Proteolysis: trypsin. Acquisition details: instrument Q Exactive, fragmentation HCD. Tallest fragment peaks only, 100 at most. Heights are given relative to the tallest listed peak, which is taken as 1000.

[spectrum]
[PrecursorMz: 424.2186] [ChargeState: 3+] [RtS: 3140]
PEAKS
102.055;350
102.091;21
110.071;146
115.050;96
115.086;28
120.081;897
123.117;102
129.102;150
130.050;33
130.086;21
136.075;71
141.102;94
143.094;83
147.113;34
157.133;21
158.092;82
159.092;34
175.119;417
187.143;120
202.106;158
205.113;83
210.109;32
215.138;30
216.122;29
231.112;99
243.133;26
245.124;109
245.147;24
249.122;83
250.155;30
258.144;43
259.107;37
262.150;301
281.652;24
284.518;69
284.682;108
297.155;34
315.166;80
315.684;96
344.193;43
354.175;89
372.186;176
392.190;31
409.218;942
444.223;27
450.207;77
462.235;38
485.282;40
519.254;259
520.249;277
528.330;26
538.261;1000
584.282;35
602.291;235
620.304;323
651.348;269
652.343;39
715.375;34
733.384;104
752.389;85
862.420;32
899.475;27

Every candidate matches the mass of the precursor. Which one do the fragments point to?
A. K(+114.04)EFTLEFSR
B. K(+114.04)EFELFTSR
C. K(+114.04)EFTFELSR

A (K(+114.04)EFTLEFSR). Looking at matched b and y ions, we get 12 for A, 6 for B and 8 for C.

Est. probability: 0.99
Identified fragments: 102.055 [imm(E)] | 120.081 [imm(F)] | 158.092 [y1-NH3+] | 175.119 [y1+] | 187.143 [int. TL-CO] | 205.113 [y3++] | 215.138 [int. TL] | 231.112 [int. FT-H2O] | 243.133 [int. LE] | 245.124 [y2-NH3+] | 249.122 [int. FT] | 262.150 [y2+] | 344.193 [a2+] | 354.175 [b2-H2O+] | 372.186 [b2+] | 392.190 [y3-NH3+] | 409.218 [y3+] | 519.254 [b3+] | 520.249 [y4-H2O+] | 538.261 [y4+] | 602.291 [b4-H2O+] | 620.304 [b4+] | 651.348 [y5+] | 715.375 [b5-H2O+] | 733.384 [b5+] | 752.389 [y6+] | 862.420 [b6+]